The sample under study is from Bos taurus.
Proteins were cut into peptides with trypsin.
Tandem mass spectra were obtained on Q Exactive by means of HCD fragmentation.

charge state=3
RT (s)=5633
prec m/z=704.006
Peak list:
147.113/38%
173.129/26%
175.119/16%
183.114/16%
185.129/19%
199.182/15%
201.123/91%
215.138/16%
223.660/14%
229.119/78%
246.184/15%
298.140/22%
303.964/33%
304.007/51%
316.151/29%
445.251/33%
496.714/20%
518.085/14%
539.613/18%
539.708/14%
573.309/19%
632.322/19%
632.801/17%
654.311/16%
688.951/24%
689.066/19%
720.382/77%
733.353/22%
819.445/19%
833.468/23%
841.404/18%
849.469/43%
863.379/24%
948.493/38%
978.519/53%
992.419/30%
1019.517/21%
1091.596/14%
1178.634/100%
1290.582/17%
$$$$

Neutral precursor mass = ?
The value is 2108.996 Da, the product of (m/z − 1.00728) and 3.

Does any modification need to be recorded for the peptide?
No, none to report.

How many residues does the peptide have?
Its length is 18 residues.

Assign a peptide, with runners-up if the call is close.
{"FRDMSPEEVADLFQAAQR": 0.99}

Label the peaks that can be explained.
y1 at 175.119; y4 at 445.251; b8++ at 496.714; y5 at 573.309; y6 at 720.382; y7 at 833.468; b7 at 863.379; y8 at 948.493; b8 at 992.419; y9 at 1019.517